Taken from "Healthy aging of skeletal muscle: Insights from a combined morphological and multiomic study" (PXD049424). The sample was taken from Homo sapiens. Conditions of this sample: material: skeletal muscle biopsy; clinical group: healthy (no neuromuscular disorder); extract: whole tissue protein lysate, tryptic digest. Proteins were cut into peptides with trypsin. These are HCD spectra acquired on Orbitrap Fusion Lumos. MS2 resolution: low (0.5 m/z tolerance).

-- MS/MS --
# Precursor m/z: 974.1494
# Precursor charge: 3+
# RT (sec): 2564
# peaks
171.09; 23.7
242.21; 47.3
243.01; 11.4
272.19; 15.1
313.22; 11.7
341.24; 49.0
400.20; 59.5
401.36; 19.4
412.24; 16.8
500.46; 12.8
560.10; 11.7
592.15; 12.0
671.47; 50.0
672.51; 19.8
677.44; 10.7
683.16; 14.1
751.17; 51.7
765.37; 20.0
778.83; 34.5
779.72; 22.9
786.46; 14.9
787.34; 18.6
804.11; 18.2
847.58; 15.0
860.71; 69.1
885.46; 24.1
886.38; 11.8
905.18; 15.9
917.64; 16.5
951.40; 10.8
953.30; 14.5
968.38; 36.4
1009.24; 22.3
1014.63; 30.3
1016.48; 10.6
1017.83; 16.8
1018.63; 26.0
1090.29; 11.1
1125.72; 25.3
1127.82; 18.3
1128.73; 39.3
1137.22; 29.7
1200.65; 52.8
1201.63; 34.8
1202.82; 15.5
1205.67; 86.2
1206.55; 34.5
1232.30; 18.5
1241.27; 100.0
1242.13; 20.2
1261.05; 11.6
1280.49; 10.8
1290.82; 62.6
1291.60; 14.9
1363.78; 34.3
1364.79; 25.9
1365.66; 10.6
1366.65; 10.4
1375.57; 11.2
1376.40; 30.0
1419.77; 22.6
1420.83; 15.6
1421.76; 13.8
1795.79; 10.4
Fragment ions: 171.09 is b2 | 242.21 is b3 | 272.19 is y2 | 341.24 is b4 | 400.20 is y3 | 401.36 is y3 iso1 | 671.47 is y6 | 672.51 is y6 iso1 | 751.17 is y12^2+ or b20^3+ | 786.46 is y7 | 804.11 is y20^3+ | 860.71 is b16^2+ or y22^3+ | 885.46 is y8 | 886.38 is y8 iso1 | 917.64 is y24^3+ | 968.38 is precursor-H2O^3+ | 1014.63 is y9 | 1018.63 is b10 or b18^2+ | 1125.72 is b20^2+ | 1137.22 is y19^2+ | 1200.65 is y10 | 1201.63 is y10 iso1 | 1205.67 is y20^2+ | 1232.30 is y21-H2O^2+ | 1241.27 is y21^2+ | 1261.05 is b23^2+ | 1290.82 is y22^2+ | 1363.78 is y11 | 1364.79 is y11 iso1 | 1375.57 is y24^2+
Match: AVAVVAHQ[Deamidated]QLSEGEHYWEVDVGDKPR (45%) or AVAVVAHQQ[Deamidated]LSEGEHYWEVDVGDKPR (45%)
The site of the modification is ambiguous.
From protein: Tripartite motif-containing protein 72 (TRIM72, Q6ZMU5)
Position in protein: 331-356
Species: Homo sapiens
Observed mass: 2919.426 Da